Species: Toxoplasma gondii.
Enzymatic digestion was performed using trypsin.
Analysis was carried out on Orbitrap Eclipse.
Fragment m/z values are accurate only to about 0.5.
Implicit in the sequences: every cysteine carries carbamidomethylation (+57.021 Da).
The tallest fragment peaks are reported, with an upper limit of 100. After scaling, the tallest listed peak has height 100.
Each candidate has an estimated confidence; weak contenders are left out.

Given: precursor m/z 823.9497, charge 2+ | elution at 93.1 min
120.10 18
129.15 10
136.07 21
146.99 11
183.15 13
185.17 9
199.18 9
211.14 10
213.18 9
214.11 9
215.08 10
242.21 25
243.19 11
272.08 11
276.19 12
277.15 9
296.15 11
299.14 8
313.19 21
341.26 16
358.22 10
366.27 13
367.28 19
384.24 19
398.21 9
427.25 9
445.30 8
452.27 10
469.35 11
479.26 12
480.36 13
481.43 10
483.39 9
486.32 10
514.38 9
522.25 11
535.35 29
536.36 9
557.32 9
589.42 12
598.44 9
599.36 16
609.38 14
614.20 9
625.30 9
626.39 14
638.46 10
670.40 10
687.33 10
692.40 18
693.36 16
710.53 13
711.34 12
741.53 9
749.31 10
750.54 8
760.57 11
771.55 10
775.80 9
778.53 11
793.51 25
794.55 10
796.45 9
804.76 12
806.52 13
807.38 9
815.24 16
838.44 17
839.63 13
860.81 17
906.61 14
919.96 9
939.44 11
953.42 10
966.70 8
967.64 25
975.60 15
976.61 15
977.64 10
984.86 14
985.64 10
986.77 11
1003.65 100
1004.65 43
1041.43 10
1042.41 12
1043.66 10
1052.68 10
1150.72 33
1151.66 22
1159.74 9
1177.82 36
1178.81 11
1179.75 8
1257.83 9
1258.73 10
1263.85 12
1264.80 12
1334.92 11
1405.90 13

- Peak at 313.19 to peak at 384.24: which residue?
  The gap amounts to 71.05; the matching residue is alanine (A) at residue mass 71.04.

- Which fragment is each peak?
  692.40 y6+; 793.51 y7+ +T; 906.61 y8+ +L; 1003.65 y9+ +P; 1150.72 y10+ +F; 1263.85 y11+ +L; 1405.90 y13+ +AA; 242.21 b2+ +QL; 313.19 b3+ +A; 384.24 b4+ +A; 741.53 b7+ +LFP; 1052.68 b10+ +LTP; 296.15 b3-NH3+; 366.27 b4-H2O+; 367.28 b4-NH3+; 479.26 b5-H2O+; 480.36 b5-NH3+; 626.39 b6-H2O+; 469.35 a5+; 214.11 a2+ or y2-H2O+; 815.24 parent-H2O++; 120.10 F immonium; 794.55 y7+ isotope; 1004.65 y9+ isotope; 1151.66 y10+ isotope

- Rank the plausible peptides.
  QLAALFPLTPEFSGR [confident]

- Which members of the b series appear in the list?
  b2, b3, b4, b7 and b10.

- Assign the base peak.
  The ion y9+ gives the peak at m/z 1003.65; it corresponds to the last 9 residues (PLTPEFSGR), charge 1+.

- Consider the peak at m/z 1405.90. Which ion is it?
  The ion y13+ accounts for m/z 1405.90: the last 13 residues (AALFPLTPEFSGR), charge 1+.

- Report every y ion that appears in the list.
  y6, y7, y8, y9, y10, y11 and y13.